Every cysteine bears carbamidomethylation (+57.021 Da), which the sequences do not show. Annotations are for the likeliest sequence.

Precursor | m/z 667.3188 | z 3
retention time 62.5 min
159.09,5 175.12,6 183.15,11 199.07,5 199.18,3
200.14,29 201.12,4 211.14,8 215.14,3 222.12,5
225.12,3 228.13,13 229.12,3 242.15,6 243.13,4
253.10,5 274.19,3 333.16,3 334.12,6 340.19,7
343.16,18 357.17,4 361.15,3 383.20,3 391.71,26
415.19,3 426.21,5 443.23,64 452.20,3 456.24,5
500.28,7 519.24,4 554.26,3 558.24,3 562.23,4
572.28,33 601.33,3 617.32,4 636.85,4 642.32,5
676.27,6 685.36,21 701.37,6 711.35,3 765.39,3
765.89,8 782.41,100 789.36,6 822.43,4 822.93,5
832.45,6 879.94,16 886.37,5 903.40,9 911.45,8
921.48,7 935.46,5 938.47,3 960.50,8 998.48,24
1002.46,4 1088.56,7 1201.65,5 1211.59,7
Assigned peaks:
175.12	y1
443.23	y4
222.12	y4++
572.28	y5
685.36	y6
782.41	y7
391.71	y7++
911.45	y8
998.48	y9
1211.59	y12
228.13	b2
343.16	b3
456.24	b4
642.32	b5
789.36	b6
903.40	b8
1002.46	b9
426.21	y4-NH3
554.26	y5-H2O
765.39	y7-NH3
886.37	b8-NH3
938.47	b9-CH4SO
200.14	a2
183.15	internal PL-CO
201.12	internal ID-CO
211.14	internal PL
215.14	internal LE-CO
225.12	internal LE-H2O
229.12	internal ID
243.13	internal LE
334.12	internal WM(+15.99)
340.19	internal EPL
361.15	internal M(+15.99)GGV
415.19	internal DIW
562.23	internal DIWM(+15.99)
159.09	W immonium
Putative peptide: NIDIWM(+15.99)GGVSEPLEPNGR (prob. 0.98)
Mods: oxidation on M6; Theoretical neutral mass: 1998.9469 Da; Mass error: -6.2 ppm; Bonds covered: 13 of 17; Source protein: Myeloperoxidase (Mpo, P11247); Location: 613-630; Termini: one end was not made by the enzyme

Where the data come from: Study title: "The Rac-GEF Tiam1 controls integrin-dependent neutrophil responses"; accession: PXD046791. Sample source (organism): Mus musculus. Sample details: material: neutrophils; treatment: fMLP; bait GST-Rac1-G15A; extract: GST-Rac1-G15A pull-down, high-pH reversed-phase fractions. Protein digestion was performed with trypsin. Mass spectrometer Orbitrap Fusion Lumos, fragmentation HCD.